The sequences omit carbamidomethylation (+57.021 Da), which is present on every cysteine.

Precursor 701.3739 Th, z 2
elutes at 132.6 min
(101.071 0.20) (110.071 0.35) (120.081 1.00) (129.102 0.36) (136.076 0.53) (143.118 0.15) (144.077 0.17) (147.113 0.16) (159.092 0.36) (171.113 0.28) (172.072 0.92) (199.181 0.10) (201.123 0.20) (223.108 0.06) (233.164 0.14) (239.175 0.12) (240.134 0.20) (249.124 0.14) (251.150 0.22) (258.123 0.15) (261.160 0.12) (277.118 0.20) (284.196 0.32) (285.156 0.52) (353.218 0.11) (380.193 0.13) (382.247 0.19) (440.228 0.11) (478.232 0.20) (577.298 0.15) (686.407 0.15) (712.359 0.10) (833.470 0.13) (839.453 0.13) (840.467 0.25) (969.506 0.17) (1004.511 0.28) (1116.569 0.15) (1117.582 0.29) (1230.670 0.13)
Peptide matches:
  [Carbamyl]-QLLDQAIVMAEK (good)
Modified residues: carbamylation on the N-terminus
Error: -0.1 ppm
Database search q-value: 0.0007
Protein match: Dolichyl-diphosphooligosaccharide--protein glycosyltransferase subunit 1 (NEMVEDRAFT_v1g241029, A7RVR9)
Stretches of unproven order: D4-A6, M9-E11
Fragment assignments: 172.07 is b1; 285.16 is b2; 129.10 is y1-H2O; 284.20 is int. AIV; 1117.58 is y10; 1004.51 is y9; 478.23 is y4; 101.07 is imm. Q; 144.08 is a1; 147.11 is y1; 577.30 is y5; 1230.67 is y11; 712.36 is b6

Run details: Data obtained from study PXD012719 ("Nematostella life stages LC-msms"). The sample originates from Nematostella vectensis. Digestion was done with trypsin. Acquired on Q Exactive with HCD.